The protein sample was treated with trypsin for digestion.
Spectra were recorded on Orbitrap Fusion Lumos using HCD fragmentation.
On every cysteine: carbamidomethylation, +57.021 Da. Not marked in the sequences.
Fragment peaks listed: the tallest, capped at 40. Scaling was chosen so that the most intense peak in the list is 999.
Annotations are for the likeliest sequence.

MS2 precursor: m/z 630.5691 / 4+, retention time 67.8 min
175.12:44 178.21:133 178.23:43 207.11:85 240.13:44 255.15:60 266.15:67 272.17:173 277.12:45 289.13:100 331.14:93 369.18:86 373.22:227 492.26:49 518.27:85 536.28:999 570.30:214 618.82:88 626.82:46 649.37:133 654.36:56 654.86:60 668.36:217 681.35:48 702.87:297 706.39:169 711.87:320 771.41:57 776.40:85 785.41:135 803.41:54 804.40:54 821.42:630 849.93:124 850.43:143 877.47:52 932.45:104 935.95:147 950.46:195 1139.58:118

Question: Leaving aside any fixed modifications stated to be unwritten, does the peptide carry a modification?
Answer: Yes, it is modified: deamidation on N16.

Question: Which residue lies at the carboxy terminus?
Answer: Arginine [R].

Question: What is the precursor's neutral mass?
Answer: Mass (neutral) 2518.247 Da, computed as (m/z − 1.00728) × 4.

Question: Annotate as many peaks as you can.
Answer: y4 = 536.28, y7 = 821.42, b13^2 = 711.87, b13-H2O^2 = 702.87, y3 = 373.22, b12^2 = 668.36, b10^2 = 570.30, y8 = 950.46, y2 = 272.17, y6 = 706.39, b17^2 = 935.95, b15^2 M+1 = 850.43, b14^2 = 785.41, y5 = 649.37, b15^2 = 849.93, b10 = 1139.58, y8-H2O = 932.45, internal CK = 289.13, b3 = 331.14, b11^2 = 618.82, b14-H2O^2 = 776.40, y4-H2O = 518.27, internal PAP = 266.15, y2-NH3 = 255.15, y7-H2O = 803.41, internal PVRCPA = 681.35, internal FE = 277.12, y1 = 175.12

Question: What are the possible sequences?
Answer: AVCKPVRCPAPVSFEN[+0.9840]GIYTPR
Chance of being right: 99%

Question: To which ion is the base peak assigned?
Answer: The annotation at m/z 536.28 is y4, which stands for the last 4 residues (YTPR), charge 1+.